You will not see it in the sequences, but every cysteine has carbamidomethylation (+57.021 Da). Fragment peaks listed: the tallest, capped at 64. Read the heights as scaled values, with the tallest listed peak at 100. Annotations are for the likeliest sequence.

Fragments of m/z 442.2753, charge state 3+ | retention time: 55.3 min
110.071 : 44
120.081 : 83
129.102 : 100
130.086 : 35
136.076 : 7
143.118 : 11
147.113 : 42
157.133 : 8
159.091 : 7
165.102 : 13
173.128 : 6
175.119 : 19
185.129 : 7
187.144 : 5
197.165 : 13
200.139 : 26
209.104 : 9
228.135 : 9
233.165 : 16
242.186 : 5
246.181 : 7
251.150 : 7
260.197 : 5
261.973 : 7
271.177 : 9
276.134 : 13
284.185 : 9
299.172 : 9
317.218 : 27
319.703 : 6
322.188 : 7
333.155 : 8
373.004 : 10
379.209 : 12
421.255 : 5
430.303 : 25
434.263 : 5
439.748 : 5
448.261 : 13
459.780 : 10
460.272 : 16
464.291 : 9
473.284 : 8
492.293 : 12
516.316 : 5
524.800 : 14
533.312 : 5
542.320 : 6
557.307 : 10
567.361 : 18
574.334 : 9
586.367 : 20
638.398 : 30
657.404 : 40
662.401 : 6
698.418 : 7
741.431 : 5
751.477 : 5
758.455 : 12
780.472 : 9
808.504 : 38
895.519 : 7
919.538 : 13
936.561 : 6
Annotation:
ion	m/z
y1 +K	147.113
y2 +I	260.197
y3 +G	317.218
y4 +I	430.303
y5 +H	567.361
y5 2+	284.185
y6 +A	638.398
y6 2+	319.703
y7 +I	751.477
y8 +G	808.504
y9 +Q	936.561
y10 2+ +F	542.320
b2 +KL	242.186
b5 +FQG	574.334
b7 +IA	758.455
b8 +H	895.519
b8 2+	448.261
b10 2+ +IG	533.312
y1-H2O	129.102
y1-NH3	130.086
y9-NH3	919.538
y9-NH3 2+	460.272
b5-NH3	557.307
b7-NH3	741.431
b8-NH3 2+	439.748
b10-NH3 2+	524.800
internal IA-CO	157.133
internal IA	185.129
internal AH	209.104
internal HI	251.150
internal FQ	276.134
internal QGI	299.172
internal IAH	322.188
internal FQG	333.155
internal GIAH	379.209
internal HIGI	421.255
imm H	110.071
imm F	120.081
Leading candidate: KLFQGIAHIGIK
Probability correct: 99%
Molecular formula: C63H105N17O14
Error: +1.0 ppm
Explained intensity: 70%
Measured neutral mass: 1323.804 Da

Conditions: Digestion of the proteins employed trypsin. Acquired on Orbitrap Exploris 480 with HCD.